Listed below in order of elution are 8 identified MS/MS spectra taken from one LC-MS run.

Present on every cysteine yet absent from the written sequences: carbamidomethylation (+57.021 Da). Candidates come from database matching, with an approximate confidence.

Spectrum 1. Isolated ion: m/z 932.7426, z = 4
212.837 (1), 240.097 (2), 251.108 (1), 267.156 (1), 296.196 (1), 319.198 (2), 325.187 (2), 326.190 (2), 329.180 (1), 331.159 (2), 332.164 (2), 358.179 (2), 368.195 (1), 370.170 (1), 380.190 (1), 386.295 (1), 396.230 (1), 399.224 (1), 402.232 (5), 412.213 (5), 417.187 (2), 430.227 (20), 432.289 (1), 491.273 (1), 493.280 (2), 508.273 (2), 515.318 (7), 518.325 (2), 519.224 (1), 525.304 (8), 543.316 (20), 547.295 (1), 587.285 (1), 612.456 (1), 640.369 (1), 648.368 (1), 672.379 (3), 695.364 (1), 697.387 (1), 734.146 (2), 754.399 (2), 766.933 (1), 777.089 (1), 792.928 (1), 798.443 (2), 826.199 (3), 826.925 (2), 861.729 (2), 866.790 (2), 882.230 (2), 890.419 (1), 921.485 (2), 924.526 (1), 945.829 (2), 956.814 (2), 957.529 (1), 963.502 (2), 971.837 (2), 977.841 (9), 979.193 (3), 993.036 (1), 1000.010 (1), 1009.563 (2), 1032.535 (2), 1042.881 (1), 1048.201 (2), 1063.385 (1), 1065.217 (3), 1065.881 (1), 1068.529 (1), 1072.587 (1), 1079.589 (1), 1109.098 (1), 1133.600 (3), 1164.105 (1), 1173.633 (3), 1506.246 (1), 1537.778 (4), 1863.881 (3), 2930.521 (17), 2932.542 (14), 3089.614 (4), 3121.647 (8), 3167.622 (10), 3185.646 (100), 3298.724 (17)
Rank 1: TTQVIPGTPATM(ox)VAEAEPAPATTRPATPAATPSRPVR (confidence 0.90)
Share of listed intensity explained: 63%
Order not fixed by the main ion series: T1-Q3, P9-A10, T11-A16, P18-R37
Fragment matches: 672.379 y20^3 | 1072.587 y21^2 | 921.485 y27^3 | 2930.521 y29 | 3185.646 y32 | 3298.724 y33 | 331.159 b3 | 430.227 b4 | 543.316 b5 | 640.369 b6 | 697.387 b7 | 798.443 b8 | 1164.105 y23-NH3^2 | 3121.647 y32-CH4SO | 3167.622 y32-H2O | 412.213 b4-H2O | 525.304 b5-H2O | 515.318 a5 | 587.285 PATM(ox)VA internal

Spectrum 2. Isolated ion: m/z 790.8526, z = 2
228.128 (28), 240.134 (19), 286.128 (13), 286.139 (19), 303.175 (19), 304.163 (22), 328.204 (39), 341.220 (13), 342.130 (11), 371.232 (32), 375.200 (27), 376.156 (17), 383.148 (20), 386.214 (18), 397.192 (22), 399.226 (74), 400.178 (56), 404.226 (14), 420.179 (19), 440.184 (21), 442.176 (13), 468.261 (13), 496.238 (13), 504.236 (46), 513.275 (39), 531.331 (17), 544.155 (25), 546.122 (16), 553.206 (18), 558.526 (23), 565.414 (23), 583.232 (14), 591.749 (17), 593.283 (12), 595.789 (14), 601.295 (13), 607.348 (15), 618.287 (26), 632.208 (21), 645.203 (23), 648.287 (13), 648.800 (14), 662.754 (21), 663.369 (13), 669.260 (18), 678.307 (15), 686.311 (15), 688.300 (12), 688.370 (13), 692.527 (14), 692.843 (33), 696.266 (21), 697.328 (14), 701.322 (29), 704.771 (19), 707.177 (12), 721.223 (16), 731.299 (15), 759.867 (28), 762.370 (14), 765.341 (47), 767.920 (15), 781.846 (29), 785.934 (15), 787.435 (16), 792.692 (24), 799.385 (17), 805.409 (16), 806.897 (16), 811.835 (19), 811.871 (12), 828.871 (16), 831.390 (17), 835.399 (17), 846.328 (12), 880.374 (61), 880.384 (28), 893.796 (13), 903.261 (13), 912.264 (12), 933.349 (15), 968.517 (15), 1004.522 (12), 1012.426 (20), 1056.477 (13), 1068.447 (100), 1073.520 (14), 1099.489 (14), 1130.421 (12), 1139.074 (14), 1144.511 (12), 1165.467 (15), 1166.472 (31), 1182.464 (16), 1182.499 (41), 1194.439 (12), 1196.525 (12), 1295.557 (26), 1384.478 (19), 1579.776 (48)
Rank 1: GDIINGMDFNEAER (confidence 0.99)
Share of listed intensity explained: 31%
Order not fixed by the main ion series: G1-I3, G6-M7, E13-R14
Fragment matches: 304.163 y2 | 375.200 y3 | 504.236 y4 | 618.287 y5 | 765.341 y6 | 880.384 y7 | 1068.447 y9 | 1182.499 y10 | 591.749 y10^2 | 1295.557 y11 | 648.287 y11^2 | 286.139 b3 | 399.226 b4 | 513.275 b5 | 701.322 b7 | 1165.467 y10-NH3 | 583.232 y10-NH3^2 | 496.238 b5-NH3 | 371.232 a4 | 781.846 parent-H2O^2 | 341.220 IIN internal

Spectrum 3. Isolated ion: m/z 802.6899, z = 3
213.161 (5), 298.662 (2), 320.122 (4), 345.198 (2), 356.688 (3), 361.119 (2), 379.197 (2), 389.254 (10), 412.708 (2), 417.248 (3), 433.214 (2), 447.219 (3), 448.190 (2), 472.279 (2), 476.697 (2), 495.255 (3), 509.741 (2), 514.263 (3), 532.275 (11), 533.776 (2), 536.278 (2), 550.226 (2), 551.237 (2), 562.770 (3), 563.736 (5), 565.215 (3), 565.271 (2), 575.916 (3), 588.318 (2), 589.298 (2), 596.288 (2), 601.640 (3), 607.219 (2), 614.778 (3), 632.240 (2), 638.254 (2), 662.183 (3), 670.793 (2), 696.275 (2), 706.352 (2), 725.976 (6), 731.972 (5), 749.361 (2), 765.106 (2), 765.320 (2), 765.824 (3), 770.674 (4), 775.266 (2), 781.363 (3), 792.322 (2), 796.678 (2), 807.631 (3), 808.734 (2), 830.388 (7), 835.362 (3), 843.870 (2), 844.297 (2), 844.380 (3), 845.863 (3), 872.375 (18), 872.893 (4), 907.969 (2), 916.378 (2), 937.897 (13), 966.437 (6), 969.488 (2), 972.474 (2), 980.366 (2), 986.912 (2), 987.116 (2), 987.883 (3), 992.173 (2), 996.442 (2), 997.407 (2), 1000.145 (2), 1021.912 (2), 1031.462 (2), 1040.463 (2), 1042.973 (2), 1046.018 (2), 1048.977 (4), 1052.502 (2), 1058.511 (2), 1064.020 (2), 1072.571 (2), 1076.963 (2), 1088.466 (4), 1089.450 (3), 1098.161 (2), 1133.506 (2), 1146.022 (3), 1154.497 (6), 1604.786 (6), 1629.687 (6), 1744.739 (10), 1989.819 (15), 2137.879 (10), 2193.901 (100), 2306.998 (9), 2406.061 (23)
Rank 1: VIGFDMGGTSTDVCHYAGAYER (confidence 0.90)
Share of listed intensity explained: 56%
Order not fixed by the main ion series: G3-F4, T9-T11, D12-V13, H15-R22
Fragment matches: 966.437 y8 | 563.736 y9^2 | 670.793 y11^2 | 1629.687 y14 | 843.870 y15^2 | 872.375 y16^2 | 937.897 y17^2 | 1989.819 y18 | 2193.901 y20 | 731.972 y20^3 | 2306.998 y21 | 213.161 b2 | 417.248 b4 | 532.275 b5 | 835.362 y15-NH3^2 | 986.912 y18-NH3^2 | 1088.466 y20-H2O^2 | 514.263 b5-H2O | 389.254 a4 | 796.678 parent-H2O^3 | 2406.061 parent | 320.122 GFD internal | 361.119 DMGG internal

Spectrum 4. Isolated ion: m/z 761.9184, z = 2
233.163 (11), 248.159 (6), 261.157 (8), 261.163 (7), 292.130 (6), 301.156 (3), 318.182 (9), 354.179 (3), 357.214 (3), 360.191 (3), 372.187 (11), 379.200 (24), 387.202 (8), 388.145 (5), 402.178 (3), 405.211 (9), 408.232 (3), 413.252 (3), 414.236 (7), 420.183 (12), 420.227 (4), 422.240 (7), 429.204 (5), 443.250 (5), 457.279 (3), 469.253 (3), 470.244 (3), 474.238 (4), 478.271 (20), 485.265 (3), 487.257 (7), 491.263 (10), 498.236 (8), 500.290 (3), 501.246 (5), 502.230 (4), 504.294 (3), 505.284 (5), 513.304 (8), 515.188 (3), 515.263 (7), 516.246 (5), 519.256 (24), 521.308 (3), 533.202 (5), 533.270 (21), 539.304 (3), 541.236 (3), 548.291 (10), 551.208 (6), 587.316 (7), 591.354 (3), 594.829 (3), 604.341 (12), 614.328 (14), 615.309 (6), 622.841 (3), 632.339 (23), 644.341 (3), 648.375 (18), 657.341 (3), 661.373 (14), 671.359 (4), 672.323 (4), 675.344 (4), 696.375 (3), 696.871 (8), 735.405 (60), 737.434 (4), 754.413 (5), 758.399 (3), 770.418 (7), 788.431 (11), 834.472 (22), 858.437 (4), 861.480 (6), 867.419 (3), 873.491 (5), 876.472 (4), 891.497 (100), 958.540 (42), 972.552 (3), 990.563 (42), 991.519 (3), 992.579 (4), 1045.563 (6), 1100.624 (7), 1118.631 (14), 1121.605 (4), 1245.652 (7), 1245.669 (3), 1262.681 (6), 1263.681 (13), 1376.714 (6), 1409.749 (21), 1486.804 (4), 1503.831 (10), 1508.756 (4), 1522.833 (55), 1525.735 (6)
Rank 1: IFGSQVGVSGIVMTK (confidence 0.99)
Share of listed intensity explained: 64%
Order not fixed by the main ion series: none
Fragment matches: 248.159 y2 | 379.200 y3 | 478.271 y4 | 591.354 y5 | 648.375 y6 | 735.405 y7 | 834.472 y8 | 891.497 y9 | 990.563 y10 | 1118.631 y11 | 1262.681 y13 | 1409.749 y14 | 261.157 b2 | 318.182 b3 | 405.211 b4 | 533.270 b5 | 632.339 b6 | 788.431 b8 | 1045.563 b11 | 1376.714 b14 | 873.491 y9-H2O | 972.552 y10-H2O | 1100.624 y11-H2O | 1245.652 y13-NH3 | 622.841 y13-H2O^2 | 696.375 y14-H2O^2 | 696.871 y14-NH3^2 | 387.202 b4-H2O | 515.263 b5-H2O | 516.246 b5-NH3 | 614.328 b6-H2O | 615.309 b6-NH3 | 671.359 b7-H2O | 672.323 b7-NH3 | 770.418 b8-H2O | 858.437 b9-NH3 | 233.163 a2 | 604.341 a6 | 1522.833 parent | 292.130 FGS internal | 357.214 VSGI internal | 372.187 GSQV internal

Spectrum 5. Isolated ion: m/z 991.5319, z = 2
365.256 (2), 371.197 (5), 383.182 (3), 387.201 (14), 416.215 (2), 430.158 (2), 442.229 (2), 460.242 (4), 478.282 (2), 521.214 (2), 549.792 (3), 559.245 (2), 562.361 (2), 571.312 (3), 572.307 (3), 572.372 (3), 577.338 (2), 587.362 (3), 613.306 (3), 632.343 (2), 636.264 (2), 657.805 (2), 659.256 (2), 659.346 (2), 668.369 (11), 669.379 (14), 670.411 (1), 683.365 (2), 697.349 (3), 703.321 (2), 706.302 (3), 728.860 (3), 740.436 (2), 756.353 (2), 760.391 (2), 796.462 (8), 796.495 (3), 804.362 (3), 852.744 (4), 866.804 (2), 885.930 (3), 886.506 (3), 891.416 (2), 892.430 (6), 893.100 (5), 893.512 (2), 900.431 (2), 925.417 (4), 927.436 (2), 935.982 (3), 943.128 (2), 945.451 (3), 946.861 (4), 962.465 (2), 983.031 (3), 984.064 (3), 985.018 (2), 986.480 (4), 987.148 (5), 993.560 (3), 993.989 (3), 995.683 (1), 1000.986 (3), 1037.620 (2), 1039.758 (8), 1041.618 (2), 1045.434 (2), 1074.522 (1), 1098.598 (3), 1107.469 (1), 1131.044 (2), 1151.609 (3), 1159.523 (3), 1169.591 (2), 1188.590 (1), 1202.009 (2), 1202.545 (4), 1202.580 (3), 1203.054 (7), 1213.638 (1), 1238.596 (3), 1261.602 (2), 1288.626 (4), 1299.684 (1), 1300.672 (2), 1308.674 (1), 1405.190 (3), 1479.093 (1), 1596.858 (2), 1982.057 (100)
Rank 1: IEQLAQMMQLKPIAPDR (confidence 0.90)
Share of listed intensity explained: 42%
Order not fixed by the main ion series: I1-Q3, L4-Q6, Q9-L10, I13-A14, P15-R17
Fragment matches: 387.201 y3 | 571.312 y5 | 668.369 y6 | 796.462 y7 | 1037.620 y9 | 1299.684 y11 | 371.197 b3 | 683.365 b6 | 945.451 b8 | 1151.609 y10-NH3 | 927.436 b8-H2O | 1169.591 b10-NH3 | 983.031 parent-NH3^2 | 1982.057 parent

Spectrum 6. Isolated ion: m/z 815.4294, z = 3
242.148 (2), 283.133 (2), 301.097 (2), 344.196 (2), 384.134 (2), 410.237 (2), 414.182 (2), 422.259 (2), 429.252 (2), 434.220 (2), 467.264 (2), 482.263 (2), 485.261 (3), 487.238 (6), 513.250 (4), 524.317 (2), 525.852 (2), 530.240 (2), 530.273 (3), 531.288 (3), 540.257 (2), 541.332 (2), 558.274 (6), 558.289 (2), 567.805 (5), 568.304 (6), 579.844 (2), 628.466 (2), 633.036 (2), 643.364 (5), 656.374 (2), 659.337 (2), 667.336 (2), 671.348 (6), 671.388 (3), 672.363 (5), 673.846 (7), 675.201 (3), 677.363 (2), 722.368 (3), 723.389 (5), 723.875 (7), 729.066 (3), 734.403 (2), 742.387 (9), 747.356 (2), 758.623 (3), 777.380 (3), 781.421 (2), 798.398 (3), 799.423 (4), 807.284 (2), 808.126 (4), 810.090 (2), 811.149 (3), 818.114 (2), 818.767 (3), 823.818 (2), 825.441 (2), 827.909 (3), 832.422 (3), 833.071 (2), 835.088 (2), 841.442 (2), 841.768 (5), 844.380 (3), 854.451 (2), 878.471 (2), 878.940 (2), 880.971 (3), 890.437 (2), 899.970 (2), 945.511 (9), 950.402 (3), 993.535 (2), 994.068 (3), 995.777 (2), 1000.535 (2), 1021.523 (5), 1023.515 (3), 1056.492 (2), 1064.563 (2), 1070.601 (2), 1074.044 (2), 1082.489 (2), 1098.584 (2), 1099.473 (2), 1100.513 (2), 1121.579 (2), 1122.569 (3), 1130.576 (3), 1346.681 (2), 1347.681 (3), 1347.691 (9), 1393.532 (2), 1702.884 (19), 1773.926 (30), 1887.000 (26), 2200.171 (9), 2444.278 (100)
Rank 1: LAGGCVIAGSLVPDIGGHNPLEAAR (confidence 0.99)
Share of listed intensity explained: 57%
Order not fixed by the main ion series: L1-A2, G4-C5, S10-L11, P13-D14, G16-N19, P20-E22, A23-R25
Fragment matches: 656.374 y6 | 1021.523 y10 | 567.805 y11^2 | 1346.681 y13 | 673.846 y13^2 | 723.389 y14^2 | 1702.884 y17 | 1773.926 y18 | 1887.000 y19 | 993.535 y20^2 | 1130.576 y23^2 | 242.148 b3 | 558.274 b6 | 671.348 b7 | 742.387 b8 | 799.423 b9 | 1098.584 b12 | 1064.563 b22^2 | 890.437 y8-NH3 | 878.471 y18-H2O^2 | 878.940 y18-NH3^2 | 1121.579 y23-H2O^2 | 540.257 b6-H2O | 530.273 a6 | 643.364 a7 | 1070.601 a12 | 2444.278 parent | 482.263 PLEAA internal | 568.304 y11^2 iso1 | 1347.681 y13 iso1

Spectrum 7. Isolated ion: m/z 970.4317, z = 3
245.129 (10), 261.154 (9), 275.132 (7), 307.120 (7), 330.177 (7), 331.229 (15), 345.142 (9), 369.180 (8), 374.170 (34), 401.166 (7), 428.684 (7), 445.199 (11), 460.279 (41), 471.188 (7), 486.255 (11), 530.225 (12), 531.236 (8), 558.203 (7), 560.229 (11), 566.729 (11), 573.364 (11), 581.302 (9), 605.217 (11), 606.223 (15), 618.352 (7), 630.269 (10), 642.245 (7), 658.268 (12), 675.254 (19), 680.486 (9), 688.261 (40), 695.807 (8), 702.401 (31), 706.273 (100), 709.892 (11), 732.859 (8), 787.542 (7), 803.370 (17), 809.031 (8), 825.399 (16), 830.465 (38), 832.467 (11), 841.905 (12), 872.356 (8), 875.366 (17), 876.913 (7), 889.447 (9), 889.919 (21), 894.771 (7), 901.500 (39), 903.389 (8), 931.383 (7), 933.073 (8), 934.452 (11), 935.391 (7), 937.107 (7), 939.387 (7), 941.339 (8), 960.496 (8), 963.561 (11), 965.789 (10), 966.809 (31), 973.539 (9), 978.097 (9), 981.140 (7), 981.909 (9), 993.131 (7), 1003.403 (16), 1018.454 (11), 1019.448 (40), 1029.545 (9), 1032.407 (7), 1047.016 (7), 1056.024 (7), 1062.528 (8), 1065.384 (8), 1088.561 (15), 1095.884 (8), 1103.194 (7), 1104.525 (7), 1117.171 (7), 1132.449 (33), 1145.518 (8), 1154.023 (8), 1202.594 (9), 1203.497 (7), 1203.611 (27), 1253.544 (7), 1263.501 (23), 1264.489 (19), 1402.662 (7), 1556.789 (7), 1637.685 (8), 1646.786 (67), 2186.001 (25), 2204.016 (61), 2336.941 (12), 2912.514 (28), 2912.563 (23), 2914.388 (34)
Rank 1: MTDEQTPAEEMPFEADDAAQEIEALK (confidence 0.99)
Share of listed intensity explained: 42%
Order not fixed by the main ion series: M1-Q5, P7-A8, P12-F13, E14-A15, D16-A18, A24-K26
Fragment matches: 331.229 y3 | 460.279 y4 | 573.364 y5 | 702.401 y6 | 830.465 y7 | 901.500 y8 | 1202.594 y11 | 1402.662 y13 | 1646.786 y15 | 1018.454 y18^2 | 2204.016 y20 | 605.217 b5 | 706.273 b6 | 1003.403 b9 | 1132.449 b10 | 1263.501 b11 | 2336.941 b21 | 2186.001 y20-H2O | 688.261 b6-H2O | 374.170 PFE internal

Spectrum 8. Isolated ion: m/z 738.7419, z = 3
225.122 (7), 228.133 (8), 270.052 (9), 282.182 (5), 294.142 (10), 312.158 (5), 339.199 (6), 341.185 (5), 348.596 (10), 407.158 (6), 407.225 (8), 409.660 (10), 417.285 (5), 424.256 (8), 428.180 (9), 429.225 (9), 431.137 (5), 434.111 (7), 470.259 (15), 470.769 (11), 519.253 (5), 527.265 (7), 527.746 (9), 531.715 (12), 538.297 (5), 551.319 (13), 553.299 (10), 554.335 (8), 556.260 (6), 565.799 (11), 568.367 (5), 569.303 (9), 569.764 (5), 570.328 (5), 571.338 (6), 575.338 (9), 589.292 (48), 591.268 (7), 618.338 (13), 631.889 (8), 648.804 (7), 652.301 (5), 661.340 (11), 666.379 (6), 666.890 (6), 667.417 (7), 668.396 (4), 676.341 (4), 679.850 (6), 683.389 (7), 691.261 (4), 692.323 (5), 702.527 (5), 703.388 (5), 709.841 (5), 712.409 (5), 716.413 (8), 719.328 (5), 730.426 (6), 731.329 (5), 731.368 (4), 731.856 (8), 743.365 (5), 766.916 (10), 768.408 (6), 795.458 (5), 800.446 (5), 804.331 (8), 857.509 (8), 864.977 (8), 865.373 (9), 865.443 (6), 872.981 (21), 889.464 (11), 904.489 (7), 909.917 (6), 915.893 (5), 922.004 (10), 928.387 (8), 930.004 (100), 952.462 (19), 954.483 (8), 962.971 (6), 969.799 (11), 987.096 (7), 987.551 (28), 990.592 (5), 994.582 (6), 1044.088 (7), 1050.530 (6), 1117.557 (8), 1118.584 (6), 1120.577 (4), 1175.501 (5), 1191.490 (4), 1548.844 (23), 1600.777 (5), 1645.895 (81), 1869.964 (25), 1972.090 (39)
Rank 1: ELLNVVDRPILSYIVEEGR (confidence 0.99)
Share of listed intensity explained: 38%
Order not fixed by the main ion series: E1-L2, R8-I10, Y13-I14, V15-R19
Fragment matches: 589.292 y5 | 865.443 y7 | 952.462 y8 | 716.413 y12^2 | 1645.895 y14 | 872.981 y15^2 | 930.004 y16^2 | 1972.090 y17 | 470.259 b4 | 668.396 b6 | 575.338 b10^2 | 631.889 b11^2 | 225.122 b2-H2O | 551.319 b5-H2O | 666.379 b12-H2O^2 | 666.890 b12-NH3^2

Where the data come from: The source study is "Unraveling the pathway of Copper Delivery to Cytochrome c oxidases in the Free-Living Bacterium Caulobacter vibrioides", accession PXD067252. This one is from Caulobacter vibrioides NA1000. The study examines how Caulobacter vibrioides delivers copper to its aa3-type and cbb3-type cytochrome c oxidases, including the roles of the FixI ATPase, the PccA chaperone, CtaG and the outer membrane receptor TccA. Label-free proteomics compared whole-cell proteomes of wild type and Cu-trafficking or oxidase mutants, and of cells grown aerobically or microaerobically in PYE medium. Digestion protease: trypsin. Acquired on timsTOF Pro.